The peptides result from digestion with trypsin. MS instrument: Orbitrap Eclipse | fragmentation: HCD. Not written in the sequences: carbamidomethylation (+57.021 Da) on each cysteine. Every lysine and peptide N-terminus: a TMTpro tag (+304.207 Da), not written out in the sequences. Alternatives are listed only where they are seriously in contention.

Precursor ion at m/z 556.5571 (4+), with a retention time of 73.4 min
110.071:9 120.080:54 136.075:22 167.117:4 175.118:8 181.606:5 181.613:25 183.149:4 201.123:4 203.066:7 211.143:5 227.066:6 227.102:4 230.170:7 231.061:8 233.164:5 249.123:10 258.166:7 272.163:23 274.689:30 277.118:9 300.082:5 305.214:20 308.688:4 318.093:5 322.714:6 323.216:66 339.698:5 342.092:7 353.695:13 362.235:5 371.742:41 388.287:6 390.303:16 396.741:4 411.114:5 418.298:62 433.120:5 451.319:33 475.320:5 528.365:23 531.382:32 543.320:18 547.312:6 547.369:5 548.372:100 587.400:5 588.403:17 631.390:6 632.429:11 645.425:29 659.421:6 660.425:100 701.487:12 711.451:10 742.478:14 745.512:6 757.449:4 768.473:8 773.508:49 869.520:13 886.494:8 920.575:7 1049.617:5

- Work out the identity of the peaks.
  {"y1 +K": 451.319, "y2 +P": 548.372, "y2^2": 274.689, "y3 +P": 645.425, "y3^2": 323.216, "y4 +P": 742.478, "y4^2": 371.742, "b1 +L": 418.298, "b2 +L": 531.382, "b3 +E": 660.425, "b4 +L": 773.508, "b5 +F": 920.575, "b6 +E": 1049.617, "a1": 390.303, "a3": 632.429, "a4": 745.512, "int. DS": 203.066, "int. DD": 231.061, "int. FE-CO": 249.123, "int. FE": 277.118, "int. DDS-H2O": 300.082, "int. DDS": 318.093, "int. DDSD": 433.120, "immonium F": 120.080, "cleaved tag": 305.214}

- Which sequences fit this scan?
  LLELFEDDSDPPPK
Estimated confidence: 0.99
Other candidates: n/a

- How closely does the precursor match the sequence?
  m/z (calc) = 556.5565; error = +1.1 ppm.

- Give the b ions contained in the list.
  b1, b2, b3, b4, b5 and b6.

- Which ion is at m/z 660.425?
  The peak at m/z 660.425 is the ion b3, which here means the first 3 residues (LLE), charge 1+.